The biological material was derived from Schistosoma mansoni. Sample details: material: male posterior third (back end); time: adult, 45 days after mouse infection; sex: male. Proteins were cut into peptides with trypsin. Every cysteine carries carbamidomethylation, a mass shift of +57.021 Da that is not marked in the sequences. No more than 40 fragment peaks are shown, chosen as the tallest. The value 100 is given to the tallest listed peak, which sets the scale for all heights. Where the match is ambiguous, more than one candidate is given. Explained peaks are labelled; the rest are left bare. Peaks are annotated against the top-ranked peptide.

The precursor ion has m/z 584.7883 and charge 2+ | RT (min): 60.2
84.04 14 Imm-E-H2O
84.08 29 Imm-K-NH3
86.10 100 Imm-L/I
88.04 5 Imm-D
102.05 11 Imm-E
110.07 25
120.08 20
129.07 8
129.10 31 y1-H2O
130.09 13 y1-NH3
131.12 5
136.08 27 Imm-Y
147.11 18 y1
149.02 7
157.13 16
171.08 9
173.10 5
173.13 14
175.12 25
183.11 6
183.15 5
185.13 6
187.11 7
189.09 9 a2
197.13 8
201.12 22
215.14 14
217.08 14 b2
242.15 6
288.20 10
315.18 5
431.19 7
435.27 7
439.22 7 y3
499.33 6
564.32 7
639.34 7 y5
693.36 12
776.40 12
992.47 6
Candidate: TDEAISLYEK
Probability correct: 0.85
Close rivals: LSQM(ox)EEFIR (0.10)
Different peptides fit this precursor.
Molecular formula: C51H81N11O20
Mass error: -3.3 ppm
Intensity explained: 51%
Backbone bonds with an ion: 4 of 9
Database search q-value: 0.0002
Protein: Putative soluble NSF attachment protein (SNAP) (A0A3Q0KGK8)
Residues: 33-42
Measured neutral mass: 1167.562 Da
Stretches of unproven order: T1-D2, E3-I5, S6-L7, Y8-E9